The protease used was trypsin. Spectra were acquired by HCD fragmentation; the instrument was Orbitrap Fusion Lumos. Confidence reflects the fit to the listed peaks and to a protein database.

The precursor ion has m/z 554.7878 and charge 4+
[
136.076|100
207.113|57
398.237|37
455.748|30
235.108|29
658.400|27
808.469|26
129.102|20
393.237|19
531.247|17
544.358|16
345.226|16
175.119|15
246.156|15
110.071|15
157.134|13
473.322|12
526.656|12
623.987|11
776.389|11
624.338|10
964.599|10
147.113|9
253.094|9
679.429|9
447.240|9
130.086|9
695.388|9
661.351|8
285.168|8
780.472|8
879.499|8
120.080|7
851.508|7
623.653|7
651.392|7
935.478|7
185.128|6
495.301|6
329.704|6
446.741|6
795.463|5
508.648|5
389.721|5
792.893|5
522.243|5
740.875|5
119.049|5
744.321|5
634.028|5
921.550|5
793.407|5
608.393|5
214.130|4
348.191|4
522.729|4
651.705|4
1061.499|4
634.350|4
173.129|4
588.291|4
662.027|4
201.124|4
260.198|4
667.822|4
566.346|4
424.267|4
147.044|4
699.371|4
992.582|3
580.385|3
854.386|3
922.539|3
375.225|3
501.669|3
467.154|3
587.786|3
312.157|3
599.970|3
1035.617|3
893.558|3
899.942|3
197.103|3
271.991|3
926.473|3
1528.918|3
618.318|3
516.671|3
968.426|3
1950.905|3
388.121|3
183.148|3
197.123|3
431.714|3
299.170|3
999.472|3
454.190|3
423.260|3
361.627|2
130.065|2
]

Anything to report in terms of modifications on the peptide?
Yes. Present: trioxidation on C12.

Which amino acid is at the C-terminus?
R (arginine).

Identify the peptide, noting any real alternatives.
YALAGRPLAELC(+47.98)DHNAKVAR [high, 90%]

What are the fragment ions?
  136.076 Imm-Y
  207.113 a2
  398.237 y7++
  455.748 y8++
  235.108 b2
  658.400 y6
  531.247 y9++
  544.358 y5
  345.226 y3
  175.119 y1
  246.156 y2
  110.071 Imm-H
  157.134 int. AL-CO
  473.322 y4
  623.987 y17+++ M+1
  253.094 int. DH
  447.240 y8-NH3++
  661.351 y18+++
  285.168 int. AGR
  623.653 y17+++
  185.128 int. AL
  329.704 y6++
  446.741 y8-H2O++
  795.463 y7
  389.721 y7-NH3++
  792.893 y14++
  522.243 y9-H2O++
  214.130 int. GR
  348.191 b3
  522.729 y9-NH3++
  588.291 y10++ M+1
  424.267 int. GRPL
  587.786 y10++
  599.970 y16+++
  926.473 y17-NH3++

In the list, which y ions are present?
y1, y2, y3, y4, y5, y6, y7, y8, y9, y10, y14, y16, y17 and y18.

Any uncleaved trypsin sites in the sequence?
The sequence shows 1: after K17.

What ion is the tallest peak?
m/z 136.076 is labelled Imm-Y, which refers to the immonium ion of tyrosine.